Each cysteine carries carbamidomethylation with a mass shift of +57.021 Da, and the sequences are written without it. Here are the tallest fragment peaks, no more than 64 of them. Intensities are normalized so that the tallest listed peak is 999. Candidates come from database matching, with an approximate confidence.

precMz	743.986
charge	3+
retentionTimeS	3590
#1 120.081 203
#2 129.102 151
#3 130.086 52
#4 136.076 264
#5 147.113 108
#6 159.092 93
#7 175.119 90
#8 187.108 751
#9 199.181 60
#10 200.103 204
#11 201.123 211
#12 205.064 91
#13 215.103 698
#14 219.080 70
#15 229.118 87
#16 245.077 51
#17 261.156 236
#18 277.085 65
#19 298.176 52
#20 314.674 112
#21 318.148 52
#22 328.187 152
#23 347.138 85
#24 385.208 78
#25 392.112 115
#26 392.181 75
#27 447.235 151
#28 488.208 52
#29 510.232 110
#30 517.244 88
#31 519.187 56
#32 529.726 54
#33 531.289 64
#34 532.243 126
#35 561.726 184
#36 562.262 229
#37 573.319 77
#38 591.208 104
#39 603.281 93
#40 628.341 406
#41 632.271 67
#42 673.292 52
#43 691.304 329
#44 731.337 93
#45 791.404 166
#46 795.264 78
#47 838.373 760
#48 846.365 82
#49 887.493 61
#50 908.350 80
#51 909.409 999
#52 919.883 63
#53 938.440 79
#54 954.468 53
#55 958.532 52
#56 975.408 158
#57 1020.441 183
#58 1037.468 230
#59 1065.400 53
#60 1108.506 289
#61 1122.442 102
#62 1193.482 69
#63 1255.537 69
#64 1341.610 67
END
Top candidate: DVLGM[Oxidation]AQDEM[Oxidation]AQAFEDWNK (very strong, 99%)
Mods: oxidation on M5 and oxidation on M10; Formula: C94H140N24O35S2; Matched intensity: 72%; Backbone bonds with an ion: 17 of 18; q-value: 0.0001; Organism: Homo sapiens; Stretches of unproven order: D1-V2
Fragment assignments:
120.081 immonium F
129.102 y1-H2O
130.086 y1-NH3
147.113 y1
159.092 immonium W
187.108 a2
200.103 int. AQ
205.064 int. GM[Oxidation]
215.103 b2
219.080 int. M[Oxidation]A
245.077 int. DE
261.156 y2
277.085 int. EM[Oxidation]
318.148 int. LGM[Oxidation]
328.187 b3
347.138 int. M[Oxidation]AQ
385.208 b4
392.112 int. DEM[Oxidation]
447.235 y3
510.232 y8-H2O++
532.243 b5
562.262 y4
603.281 b6
673.292 y5-H2O
691.304 y5
731.337 b7
838.373 y6
846.365 b8
909.409 y7
975.408 b9
1020.441 y8-NH3
1037.468 y8
1108.506 y9
1122.442 b10
1193.482 b11
1255.537 y10
Apparently also in the isolation window: DLYANTVLSGGTTM[Oxidation]YPGIADR, charge 3, m/z 744.36; its peaks: y1 175.119, b2 229.118, b3 392.181, y5 531.289, y6 628.341, y7 791.404, y8 938.440, y13 1341.610

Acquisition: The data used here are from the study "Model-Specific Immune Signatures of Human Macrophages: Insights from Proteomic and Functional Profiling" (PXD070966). Source organism: Homo sapiens. Experimental condition: material: PBMC-derived macrophages; treatment: untreated; time: 48 h; medium: RPMI-1640 with 5% human serum and M-CSF. Digestion protease: trypsin. The instrument in this experiment was Orbitrap Exploris 480; ions were fragmented by HCD.